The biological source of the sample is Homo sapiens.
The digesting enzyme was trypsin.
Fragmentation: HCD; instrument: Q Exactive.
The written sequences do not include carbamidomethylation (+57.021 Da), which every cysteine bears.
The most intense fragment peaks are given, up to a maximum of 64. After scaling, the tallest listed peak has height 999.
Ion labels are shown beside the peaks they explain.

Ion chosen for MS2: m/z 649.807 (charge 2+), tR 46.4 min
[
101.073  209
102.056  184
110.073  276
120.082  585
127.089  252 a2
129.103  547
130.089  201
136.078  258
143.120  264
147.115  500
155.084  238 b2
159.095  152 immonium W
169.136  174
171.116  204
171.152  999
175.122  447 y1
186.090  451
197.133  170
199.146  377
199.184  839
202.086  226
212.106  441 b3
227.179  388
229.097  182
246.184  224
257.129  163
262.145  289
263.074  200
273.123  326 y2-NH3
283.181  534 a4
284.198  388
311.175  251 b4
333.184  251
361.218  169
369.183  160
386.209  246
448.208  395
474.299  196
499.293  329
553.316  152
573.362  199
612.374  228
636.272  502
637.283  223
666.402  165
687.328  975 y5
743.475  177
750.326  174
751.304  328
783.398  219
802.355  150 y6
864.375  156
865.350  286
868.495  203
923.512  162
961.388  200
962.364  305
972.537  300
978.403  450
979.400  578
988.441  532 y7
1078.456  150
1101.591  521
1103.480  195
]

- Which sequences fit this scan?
  GPGVWDPNWDR [high]